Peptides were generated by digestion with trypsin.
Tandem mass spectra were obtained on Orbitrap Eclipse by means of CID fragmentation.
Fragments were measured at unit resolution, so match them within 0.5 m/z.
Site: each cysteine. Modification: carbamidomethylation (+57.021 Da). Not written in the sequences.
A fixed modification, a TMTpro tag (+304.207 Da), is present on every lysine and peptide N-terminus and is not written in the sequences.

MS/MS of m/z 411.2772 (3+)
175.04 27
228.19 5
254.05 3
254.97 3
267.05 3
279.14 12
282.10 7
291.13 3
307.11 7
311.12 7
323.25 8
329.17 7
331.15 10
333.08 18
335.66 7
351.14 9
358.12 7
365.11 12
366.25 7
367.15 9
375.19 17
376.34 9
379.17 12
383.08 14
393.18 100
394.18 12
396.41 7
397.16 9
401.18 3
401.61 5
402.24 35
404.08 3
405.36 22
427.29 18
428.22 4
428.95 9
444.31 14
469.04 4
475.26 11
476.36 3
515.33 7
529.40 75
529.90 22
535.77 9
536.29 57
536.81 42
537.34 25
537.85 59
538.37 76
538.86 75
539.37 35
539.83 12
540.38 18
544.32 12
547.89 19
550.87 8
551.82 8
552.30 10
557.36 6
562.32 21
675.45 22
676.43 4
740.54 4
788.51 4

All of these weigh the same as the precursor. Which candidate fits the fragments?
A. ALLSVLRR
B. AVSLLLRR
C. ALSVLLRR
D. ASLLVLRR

B. For the b and y ions, the match counts are 7 for A, 14 for B, 11 for C and 8 for D.

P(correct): 0.99
Fragment ions: 175.04 y1, 279.14 y4++, 331.15 y2, 335.66 y5++, 379.17 y6++, 405.36 precursor-H2O+++, 427.29 y3-NH3, 428.22 y3-NH3 isotope, 428.95 y7++, 444.31 y3, 475.26 b2, 476.36 b2 isotope, 529.40 b7++, 544.32 b3-H2O, 557.36 y4, 562.32 b3, 675.45 b4, 676.43 b4 isotope, 788.51 b5